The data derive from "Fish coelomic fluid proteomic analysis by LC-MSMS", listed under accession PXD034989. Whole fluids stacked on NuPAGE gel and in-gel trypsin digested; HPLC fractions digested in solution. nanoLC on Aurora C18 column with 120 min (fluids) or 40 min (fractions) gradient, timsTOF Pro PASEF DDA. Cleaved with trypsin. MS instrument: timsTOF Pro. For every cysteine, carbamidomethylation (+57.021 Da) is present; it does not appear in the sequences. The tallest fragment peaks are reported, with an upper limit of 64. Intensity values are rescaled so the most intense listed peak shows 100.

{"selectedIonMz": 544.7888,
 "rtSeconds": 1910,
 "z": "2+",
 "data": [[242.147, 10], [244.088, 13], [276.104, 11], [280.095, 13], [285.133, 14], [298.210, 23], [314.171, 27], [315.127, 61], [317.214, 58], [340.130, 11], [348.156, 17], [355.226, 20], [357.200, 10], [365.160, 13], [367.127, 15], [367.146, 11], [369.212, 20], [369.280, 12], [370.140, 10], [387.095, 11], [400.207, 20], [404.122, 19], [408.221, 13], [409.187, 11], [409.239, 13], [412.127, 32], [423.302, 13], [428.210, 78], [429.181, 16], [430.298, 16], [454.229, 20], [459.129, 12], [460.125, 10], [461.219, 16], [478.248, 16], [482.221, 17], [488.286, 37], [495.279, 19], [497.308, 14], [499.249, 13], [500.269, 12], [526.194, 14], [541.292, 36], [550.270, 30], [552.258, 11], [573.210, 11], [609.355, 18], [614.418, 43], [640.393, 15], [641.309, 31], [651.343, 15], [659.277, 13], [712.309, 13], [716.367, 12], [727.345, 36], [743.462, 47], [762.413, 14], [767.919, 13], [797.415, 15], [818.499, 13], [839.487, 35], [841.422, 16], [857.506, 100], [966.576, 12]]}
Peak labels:
ion	m/z
y3	317.214
y4	430.298
y6	614.418
y7	743.462
y8	857.506
b6	659.277
y8-H2O	839.487
y9-H2O++	500.269
internal ALI	298.210
internal NEA	315.127
internal CNE	404.122
internal NEAL	428.210
Top candidate: ACNEALIAVK (confident)
Modified residues: only the fixed ones
Monoisotopic mass: 1087.5696 Da
Share of listed intensity explained: 37%